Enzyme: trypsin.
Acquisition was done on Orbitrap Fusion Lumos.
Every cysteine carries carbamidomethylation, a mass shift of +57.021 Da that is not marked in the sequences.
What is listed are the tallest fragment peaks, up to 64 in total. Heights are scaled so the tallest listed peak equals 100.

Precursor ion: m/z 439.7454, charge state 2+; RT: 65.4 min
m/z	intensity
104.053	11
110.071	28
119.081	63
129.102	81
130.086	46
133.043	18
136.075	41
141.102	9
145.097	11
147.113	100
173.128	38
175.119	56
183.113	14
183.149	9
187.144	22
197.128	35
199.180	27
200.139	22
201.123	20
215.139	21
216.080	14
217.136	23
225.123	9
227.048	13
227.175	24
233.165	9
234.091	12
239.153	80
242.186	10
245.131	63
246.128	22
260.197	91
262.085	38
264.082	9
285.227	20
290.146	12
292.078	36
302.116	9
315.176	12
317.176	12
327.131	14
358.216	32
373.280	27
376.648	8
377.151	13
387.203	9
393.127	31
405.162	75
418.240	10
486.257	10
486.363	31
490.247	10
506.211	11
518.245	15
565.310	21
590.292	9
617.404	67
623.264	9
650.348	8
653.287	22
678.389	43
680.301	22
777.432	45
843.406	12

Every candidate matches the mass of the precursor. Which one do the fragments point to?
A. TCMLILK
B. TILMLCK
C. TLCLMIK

Chosen: A (TCMLILK). b and y ions matched to peaks: 9 for A, 3 for B and 4 for C.

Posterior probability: 0.99
Matched peaks:
ion	m/z
Imm-M	104.053
y1-H2O	129.102
y1-NH3	130.086
Imm-C(cam)	133.043
y1	147.113
a2	234.091
y2-H2O	242.186
y2	260.197
b2	262.085
internal-MLI	358.216
y3	373.280
b3	393.127
internal-CML	405.162
y4	486.363
b4	506.211
internal-CMLI	518.245
y5	617.404
y6	777.432